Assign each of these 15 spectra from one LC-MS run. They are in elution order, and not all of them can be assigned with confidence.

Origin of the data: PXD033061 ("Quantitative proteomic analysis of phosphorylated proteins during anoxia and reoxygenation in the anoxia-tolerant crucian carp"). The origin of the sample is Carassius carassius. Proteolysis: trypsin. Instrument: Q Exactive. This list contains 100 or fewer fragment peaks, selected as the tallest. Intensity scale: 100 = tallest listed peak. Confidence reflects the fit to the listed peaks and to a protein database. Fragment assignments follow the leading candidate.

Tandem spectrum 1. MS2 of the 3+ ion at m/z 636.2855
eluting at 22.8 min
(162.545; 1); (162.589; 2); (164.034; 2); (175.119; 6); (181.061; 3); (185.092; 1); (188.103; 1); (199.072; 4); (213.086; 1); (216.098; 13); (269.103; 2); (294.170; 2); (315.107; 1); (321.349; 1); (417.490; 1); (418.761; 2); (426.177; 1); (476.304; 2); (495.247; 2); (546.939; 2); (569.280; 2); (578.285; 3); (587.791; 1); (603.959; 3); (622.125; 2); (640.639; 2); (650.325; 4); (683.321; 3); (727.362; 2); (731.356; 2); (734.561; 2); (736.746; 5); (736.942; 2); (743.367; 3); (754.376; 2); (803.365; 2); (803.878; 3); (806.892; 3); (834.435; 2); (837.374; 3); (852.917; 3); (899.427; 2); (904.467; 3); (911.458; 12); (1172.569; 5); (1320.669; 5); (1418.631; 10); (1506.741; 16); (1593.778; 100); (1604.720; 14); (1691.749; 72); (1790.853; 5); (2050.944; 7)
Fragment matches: 175.12: y1 | 185.09: int. PS | 188.10: a2 | 199.07: b2-17 | 216.10: b2 | 837.37: y14-18^2+ | 911.46: y8 | 1320.67: y12-98 | 1418.63: y12 | 1506.74: y13-98 | 1593.78: y14-98 | 1604.72: y13 | 1691.75: y14
Best candidate: SQSWSRPS[+79.9663]PSSSSYKR
Conf.: favoured
Alternative assignments: SQSWS[+79.9663]RPSPSSSSYKR (outside chance)

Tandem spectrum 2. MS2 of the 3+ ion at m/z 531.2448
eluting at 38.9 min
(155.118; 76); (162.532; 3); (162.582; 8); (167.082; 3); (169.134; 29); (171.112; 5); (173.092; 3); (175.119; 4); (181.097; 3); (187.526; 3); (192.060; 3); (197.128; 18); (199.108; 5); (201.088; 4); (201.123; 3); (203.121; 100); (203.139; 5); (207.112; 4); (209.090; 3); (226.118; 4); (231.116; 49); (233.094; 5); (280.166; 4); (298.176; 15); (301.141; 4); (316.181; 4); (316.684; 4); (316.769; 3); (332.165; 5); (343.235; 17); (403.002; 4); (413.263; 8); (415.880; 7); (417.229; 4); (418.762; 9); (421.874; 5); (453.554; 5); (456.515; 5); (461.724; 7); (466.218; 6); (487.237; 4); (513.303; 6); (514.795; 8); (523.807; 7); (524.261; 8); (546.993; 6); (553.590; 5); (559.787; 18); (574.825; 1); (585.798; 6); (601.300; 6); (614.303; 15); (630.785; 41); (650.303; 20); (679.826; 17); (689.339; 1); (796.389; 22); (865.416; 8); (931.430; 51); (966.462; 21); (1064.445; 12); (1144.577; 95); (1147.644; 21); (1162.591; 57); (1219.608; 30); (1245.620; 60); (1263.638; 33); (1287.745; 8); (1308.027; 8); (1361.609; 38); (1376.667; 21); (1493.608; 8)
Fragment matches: 203.12: a2 | 231.12: b2 | 280.17: int. TPV-18 | 298.18: int. TPV | 332.17: b3 | 343.24: y3 | 513.30: y5-98 | 630.79: y11^2+ | 796.39: y7 | 865.42: y8-98 | 966.46: y9-98 | 1064.45: y9 | 1162.59: y11-98 | 1263.64: y12-98 | 1361.61: y12
Best candidate: VMTPVTS[+79.9663]GKTS[+79.9663]PVK
Conf.: uncertain
Alternative assignments: VMTPVT[+79.9663]SGKTS[+79.9663]PVK (outside chance); VMTPVTS[+79.9663]GKT[+79.9663]SPVK (outside chance)

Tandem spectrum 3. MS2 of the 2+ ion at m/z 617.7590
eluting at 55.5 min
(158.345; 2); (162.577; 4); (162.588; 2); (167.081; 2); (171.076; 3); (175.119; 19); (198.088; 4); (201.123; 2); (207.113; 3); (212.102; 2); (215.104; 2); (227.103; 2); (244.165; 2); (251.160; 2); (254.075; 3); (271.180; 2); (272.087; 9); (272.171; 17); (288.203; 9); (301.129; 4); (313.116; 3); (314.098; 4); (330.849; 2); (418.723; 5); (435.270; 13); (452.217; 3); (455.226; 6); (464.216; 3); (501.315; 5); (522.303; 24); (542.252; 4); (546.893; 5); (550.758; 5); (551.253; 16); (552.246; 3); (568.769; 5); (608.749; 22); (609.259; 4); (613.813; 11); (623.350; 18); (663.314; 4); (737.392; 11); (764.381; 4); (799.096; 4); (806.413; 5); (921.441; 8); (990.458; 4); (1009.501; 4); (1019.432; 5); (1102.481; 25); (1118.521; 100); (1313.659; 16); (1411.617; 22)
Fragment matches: 175.12: y1 | 198.09: b2-18 | 288.20: y2 | 313.12: b3-18 | 314.10: b3-17 | 435.27: y3 | 522.30: y4 | 568.77: prec-98^2+ | 608.75: prec-18^2+ | 623.35: y5 | 737.39: y6 | 806.41: y7-98 | 921.44: y8-98
Best candidate: QSDS[+79.9663]NTSFLR
Conf.: secure
Alternative assignments: none in contention

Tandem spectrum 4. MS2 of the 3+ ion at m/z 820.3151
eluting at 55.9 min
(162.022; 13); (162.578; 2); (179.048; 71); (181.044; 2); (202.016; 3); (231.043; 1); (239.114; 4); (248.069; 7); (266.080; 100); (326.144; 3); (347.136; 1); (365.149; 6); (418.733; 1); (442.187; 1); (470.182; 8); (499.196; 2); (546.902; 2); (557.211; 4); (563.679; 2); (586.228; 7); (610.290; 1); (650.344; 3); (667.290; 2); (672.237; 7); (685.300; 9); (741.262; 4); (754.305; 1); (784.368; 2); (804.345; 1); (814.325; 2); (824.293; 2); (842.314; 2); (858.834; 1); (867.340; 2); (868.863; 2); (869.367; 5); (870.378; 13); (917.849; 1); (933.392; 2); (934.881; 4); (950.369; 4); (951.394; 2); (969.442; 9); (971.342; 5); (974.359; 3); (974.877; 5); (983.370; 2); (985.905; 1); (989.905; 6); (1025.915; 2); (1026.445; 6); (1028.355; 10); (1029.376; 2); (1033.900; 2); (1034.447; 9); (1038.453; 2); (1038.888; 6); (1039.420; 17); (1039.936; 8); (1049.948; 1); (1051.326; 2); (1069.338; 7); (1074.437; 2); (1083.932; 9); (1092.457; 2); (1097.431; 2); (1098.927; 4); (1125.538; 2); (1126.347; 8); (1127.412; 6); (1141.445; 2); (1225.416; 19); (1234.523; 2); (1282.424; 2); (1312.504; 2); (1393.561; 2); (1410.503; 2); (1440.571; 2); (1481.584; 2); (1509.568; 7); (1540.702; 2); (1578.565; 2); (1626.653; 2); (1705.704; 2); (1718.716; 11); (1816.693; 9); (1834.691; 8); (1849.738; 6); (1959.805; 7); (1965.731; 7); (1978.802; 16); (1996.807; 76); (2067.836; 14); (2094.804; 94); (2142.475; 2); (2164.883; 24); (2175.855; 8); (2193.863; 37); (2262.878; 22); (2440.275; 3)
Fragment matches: 179.05: y1 | 239.11: int. TH | 248.07: y2-18 | 266.08: y2 | 326.14: int. THS | 347.14: y3-18 | 365.15: y3 | 442.19: a4 | 470.18: b4 | 499.20: int. HTME | 557.21: b5 | 563.68: b10^2+ | 667.29: y12^2+ | 672.24: b6 | 741.26: b7-98 | 814.33: prec-18^3+ | 842.31: b8-98 | 858.83: b16-17^2+ | 867.34: b16^2+ | 868.86: b17-98^2+ | 917.85: b17^2+ | 950.37: y8 | 971.34: b9-98 | 974.36: b18-18^2+ | 974.88: b18-17^2+ | 983.37: b18^2+ | 1028.36: b10-98 | 1038.89: b19-18^2+ | 1051.33: b9-18 | 1069.34: b9 | 1097.43: b20^2+ | 1126.35: b10 | 1225.42: b11 | 1234.52: y11 | 1282.42: b12 | 1312.50: b13-98 | 1410.50: b13 | 1509.57: b14 | 1578.57: b15-18 | 1816.69: b17-18 | 1834.69: b17 | 1965.73: b18 | 1996.81: b19-98 | 2094.80: b19 | 2175.86: b20-18 | 2193.86: b20 | 2262.88: b21-18
Best candidate: AC[+57.0215]THSDS[+79.9663]TEGVGQVSHTMEVSC[+57.0215]
Conf.: probable
Alternative assignments: AC[+57.0215]THSDST[+79.9663]EGVGQVSHTMEVSC[+57.0215] (outside chance)

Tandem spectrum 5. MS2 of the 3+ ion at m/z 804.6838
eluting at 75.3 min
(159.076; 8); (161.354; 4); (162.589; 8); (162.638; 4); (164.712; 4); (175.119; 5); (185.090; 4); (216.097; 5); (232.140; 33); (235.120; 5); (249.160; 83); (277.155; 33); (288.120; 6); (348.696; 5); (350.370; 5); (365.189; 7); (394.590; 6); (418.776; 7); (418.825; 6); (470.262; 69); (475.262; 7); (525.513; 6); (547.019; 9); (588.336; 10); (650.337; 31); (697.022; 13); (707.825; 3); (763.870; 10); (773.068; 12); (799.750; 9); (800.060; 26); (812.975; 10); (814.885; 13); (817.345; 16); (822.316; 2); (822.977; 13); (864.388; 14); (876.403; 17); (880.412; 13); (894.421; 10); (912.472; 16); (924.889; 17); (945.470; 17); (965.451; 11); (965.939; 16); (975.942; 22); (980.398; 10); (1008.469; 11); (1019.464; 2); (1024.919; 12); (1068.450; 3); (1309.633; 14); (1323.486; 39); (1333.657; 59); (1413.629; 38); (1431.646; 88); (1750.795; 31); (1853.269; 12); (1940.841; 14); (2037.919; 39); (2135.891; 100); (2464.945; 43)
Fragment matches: 159.08: int. SA | 216.10: int. SQ | 249.16: a2 | 277.16: b2 | 288.12: int. SAE | 470.26: y4 | 817.35: y14^2+ | 924.89: y16^2+ | 975.94: y18-98^2+ | 980.40: y17-18^2+ | 1019.46: y19-98^2+ | 1024.92: y18^2+ | 1068.45: y19^2+ | 1333.66: y12-98 | 1413.63: y12-18 | 1431.65: y12 | 1750.80: y16-98 | 2037.92: y19-98 | 2135.89: y19
Best candidate: LYSAESQSDPFSSGRYS[+79.9663]PPEK
Conf.: favoured
Alternative assignments: LYSAESQSDPFS[+79.9663]SGRYSPPEK (outside chance); LYSAESQSDPFSS[+79.9663]GRYSPPEK (outside chance)

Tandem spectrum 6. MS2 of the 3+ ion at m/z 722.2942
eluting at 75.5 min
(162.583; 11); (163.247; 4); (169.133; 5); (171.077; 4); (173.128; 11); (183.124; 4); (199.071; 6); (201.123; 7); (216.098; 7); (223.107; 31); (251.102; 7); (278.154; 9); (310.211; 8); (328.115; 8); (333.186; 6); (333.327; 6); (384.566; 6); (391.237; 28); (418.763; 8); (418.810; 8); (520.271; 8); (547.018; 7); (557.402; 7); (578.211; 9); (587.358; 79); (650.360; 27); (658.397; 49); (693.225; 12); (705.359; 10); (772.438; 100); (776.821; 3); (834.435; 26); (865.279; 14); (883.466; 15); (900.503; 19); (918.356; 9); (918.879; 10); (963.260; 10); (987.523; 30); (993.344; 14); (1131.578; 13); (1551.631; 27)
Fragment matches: 216.10: int. SQ | 223.11: a2 | 251.10: b2 | 278.15: y2 | 310.21: int. PVL | 391.24: y3 | 578.21: b5-98 | 587.36: y5 | 658.40: y6 | 772.44: y7 | 865.28: b8-98 | 883.47: y8-17 | 900.50: y8 | 963.26: b8 | 987.52: y9 | 993.34: b10-98 | 1131.58: y11
Best candidate: SYS[+79.9663]EEDGDAGSSQNAPVLMK
Conf.: probable
Alternative assignments: S[+79.9663]YSEEDGDAGSSQNAPVLMK (outside chance)

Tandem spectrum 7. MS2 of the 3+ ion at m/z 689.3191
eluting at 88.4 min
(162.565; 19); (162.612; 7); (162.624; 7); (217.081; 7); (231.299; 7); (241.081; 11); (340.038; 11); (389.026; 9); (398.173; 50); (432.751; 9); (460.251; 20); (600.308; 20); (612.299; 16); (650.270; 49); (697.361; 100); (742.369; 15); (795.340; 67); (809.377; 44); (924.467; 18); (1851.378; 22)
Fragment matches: 217.08: int. SE | 398.17: y7^2+ | 460.25: y4 | 600.31: y6-98 | 697.36: y7-98 | 742.37: b8 | 795.34: y7 | 924.47: b10-18
Best candidate: QVAGLDSALSEEAPAS[+79.9663]PSTR
Conf.: uncertain
Alternative assignments: none in contention

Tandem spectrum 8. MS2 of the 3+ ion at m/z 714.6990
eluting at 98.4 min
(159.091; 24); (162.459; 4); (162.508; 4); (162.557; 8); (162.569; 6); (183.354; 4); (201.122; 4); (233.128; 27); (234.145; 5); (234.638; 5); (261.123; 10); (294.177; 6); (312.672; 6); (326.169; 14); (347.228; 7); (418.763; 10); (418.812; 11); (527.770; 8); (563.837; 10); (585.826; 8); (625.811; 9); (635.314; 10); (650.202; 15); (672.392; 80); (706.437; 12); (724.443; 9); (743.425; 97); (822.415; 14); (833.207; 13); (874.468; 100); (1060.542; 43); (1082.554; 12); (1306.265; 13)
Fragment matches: 159.09: imm W | 201.12: int. SL | 233.13: int. PY-28 | 234.15: y2 | 261.12: int. PY | 326.17: int. PEV | 347.23: y3 | 585.83: b10-98^2+ | 625.81: b10-18^2+ | 672.39: y6 | 724.44: b7-98 | 743.43: y7 | 822.42: b7 | 874.47: y8 | 1060.54: y9 | 1082.55: b9
Best candidate: RKSLVGT[+79.9663]PYWMAPEVISK
Conf.: uncertain
Alternative assignments: RKS[+79.9663]LVGTPYWMAPEVISK (uncertain)

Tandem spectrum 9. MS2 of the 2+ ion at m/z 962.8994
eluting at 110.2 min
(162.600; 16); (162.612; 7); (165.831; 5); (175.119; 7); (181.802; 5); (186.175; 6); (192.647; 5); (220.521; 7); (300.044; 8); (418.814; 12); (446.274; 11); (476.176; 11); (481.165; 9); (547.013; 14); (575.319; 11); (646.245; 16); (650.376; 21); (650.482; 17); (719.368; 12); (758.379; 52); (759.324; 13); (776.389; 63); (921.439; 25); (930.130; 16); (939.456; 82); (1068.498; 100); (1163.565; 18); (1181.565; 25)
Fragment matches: 175.12: y1 | 446.27: y4 | 575.32: y5 | 646.25: b7-98 | 719.37: y7 | 758.38: y8-18 | 759.32: b8-98 | 776.39: y8 | 921.44: y9-18 | 939.46: y9 | 1068.50: y10 | 1163.57: y11-18
Best candidate: AAGS[+79.9663]DDFLEYGGSEGTLR
Conf.: probable
Alternative assignments: none in contention

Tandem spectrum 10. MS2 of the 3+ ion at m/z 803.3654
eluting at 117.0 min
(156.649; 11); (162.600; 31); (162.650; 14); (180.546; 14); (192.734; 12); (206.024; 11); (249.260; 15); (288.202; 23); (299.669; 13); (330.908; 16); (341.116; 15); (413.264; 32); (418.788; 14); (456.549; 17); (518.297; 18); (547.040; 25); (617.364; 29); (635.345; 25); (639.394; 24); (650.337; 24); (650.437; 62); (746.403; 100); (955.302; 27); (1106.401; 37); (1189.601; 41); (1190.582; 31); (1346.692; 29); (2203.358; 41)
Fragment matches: 288.20: y2 | 518.30: y4 | 617.36: y5 | 746.40: y6 | 1106.40: b9 | 1189.60: y10
Best candidate: LES[+79.9663]HSEDDLLSENLEVTELR
Conf.: uncertain
Alternative assignments: LESHS[+79.9663]EDDLLSENLEVTELR (uncertain)

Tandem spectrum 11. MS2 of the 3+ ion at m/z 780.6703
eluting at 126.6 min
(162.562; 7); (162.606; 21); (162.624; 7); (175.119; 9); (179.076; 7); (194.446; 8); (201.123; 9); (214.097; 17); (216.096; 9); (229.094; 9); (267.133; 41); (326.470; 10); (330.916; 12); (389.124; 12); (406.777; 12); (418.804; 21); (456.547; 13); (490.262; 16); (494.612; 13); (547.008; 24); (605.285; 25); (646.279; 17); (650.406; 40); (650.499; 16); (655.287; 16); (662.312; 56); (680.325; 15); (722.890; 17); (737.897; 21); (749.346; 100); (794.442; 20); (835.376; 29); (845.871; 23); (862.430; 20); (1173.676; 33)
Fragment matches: 175.12: y1 | 490.26: y4 | 605.29: b4 | 655.29: b11-98^2+ | 662.31: y6 | 749.35: y7 | 835.38: b6 | 862.43: y8
Best candidate: RDFWETFGS[+79.9663]NSALSGDSVER
Conf.: uncertain
Alternative assignments: RDFWETFGSNS[+79.9663]ALSGDSVER (outside chance)

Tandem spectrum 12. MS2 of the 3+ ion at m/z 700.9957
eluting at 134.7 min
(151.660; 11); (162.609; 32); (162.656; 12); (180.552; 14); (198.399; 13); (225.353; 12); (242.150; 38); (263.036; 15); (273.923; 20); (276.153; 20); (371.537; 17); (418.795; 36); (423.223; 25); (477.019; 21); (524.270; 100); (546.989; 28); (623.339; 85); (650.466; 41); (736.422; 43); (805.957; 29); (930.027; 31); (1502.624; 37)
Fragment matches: 242.15: b2 | 276.15: y2 | 423.22: y3 | 524.27: y4 | 623.34: y5 | 736.42: y6
Best candidate: LQVDELS[+79.9663]QDEQLVTFEK
Conf.: probable
Alternative assignments: none in contention

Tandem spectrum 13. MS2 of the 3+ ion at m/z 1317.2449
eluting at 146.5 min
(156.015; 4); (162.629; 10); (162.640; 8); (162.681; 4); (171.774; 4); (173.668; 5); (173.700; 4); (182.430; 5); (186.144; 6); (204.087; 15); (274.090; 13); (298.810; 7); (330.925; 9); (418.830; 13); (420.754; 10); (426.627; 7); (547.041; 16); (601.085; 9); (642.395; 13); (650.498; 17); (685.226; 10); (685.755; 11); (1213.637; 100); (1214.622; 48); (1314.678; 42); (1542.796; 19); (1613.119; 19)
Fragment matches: 642.40: y6 | 1213.64: y11 | 1314.68: y12 | 1542.80: y14
Best candidate: VNS[+79.9663]LC[+57.0215]TEDES[+79.9663]PHKQFSTSSIDLTPLDMDSLPVAR
Conf.: outside chance
Alternative assignments: VNSLC[+57.0215]TEDES[+79.9663]PHKQFS[+79.9663]TSSIDLTPLDMDSLPVAR (outside chance); VNSLC[+57.0215]TEDES[+79.9663]PHKQFSTS[+79.9663]SIDLTPLDMDSLPVAR (outside chance); VNSLC[+57.0215]TEDES[+79.9663]PHKQFSTSS[+79.9663]IDLTPLDMDSLPVAR (outside chance)

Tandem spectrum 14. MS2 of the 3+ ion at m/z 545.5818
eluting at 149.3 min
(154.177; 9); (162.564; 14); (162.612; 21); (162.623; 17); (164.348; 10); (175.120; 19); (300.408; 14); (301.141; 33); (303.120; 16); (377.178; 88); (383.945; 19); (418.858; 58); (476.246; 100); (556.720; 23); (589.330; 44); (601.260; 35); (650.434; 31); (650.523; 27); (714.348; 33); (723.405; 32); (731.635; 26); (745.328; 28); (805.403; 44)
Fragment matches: 175.12: y1 | 377.18: y3 | 476.25: y4 | 589.33: y5 | 805.40: y7
Best candidate: VTSDS[+79.9663]FISELVSDR
Conf.: uncertain
Alternative assignments: VTS[+79.9663]DSFISELVSDR (outside chance); VT[+79.9663]SDSFISELVSDR (outside chance)

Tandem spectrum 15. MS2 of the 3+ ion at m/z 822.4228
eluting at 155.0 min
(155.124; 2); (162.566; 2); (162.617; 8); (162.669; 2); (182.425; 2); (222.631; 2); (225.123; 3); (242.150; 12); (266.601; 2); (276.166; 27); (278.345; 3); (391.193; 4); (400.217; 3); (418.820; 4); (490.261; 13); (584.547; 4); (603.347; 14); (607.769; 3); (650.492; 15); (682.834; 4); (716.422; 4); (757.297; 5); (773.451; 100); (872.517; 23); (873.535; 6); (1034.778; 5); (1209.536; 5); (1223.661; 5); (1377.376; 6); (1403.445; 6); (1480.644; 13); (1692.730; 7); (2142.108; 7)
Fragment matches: 225.12: b2-17 | 242.15: b2 | 276.17: y2 | 391.19: y3 | 400.22: b4 | 490.26: y4 | 603.35: y5 | 716.42: y6 | 773.45: y7 | 872.52: y8 | 1480.64: b13
Best candidate: LQSALLKAES[+79.9663]DEDLVGLLVDTR
Conf.: probable
Alternative assignments: none in contention